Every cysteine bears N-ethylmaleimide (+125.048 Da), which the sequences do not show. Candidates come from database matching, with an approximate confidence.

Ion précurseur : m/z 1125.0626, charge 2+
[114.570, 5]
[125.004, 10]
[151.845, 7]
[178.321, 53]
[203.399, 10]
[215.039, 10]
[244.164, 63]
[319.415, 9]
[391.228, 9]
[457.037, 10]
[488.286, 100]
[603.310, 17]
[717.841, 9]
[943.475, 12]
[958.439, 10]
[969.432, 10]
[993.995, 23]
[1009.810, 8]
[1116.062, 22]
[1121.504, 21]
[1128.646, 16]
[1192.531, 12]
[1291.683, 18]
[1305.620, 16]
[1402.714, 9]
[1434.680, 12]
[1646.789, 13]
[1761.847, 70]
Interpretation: YVTSQNHQYALELVDPFPK (confidence 99%)
Modified residues: none; Chemical formula: C104H153N25O31; Precursor mass error: -2.6 ppm; Explained intensity: 78%; Measured neutral mass: 2248.111 Da; Order not shown by the fragments: Y1-V2, S4-Q8, L13-V14, P18-K19
Peaks accounted for:
- y4, 488.29
- b15, 1761.85
- y2, 244.16
- y17++, 994.00
- precursor-H2O++, 1116.06
- b9, 1121.50
- y11, 1291.68
- y5, 603.31
- y10, 1128.65
- b11, 1305.62
- b14, 1646.79
- b12, 1434.68
- b10, 1192.53
- y16++, 943.48
- b8, 958.44
- y12-NH3, 1402.71
- b12++, 717.84
- y3, 391.23

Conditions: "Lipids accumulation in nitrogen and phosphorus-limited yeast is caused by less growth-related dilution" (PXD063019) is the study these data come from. Organisms in this study: Yarrowia lipolytica and Rhodotorula toruloides. Conditions of this sample: strain: IFO0880; material: cells; method: label-free data-dependent acquisition, Orbitrap Fusion Lumos. Cleaved with trypsin. Fragmentation type: HCD.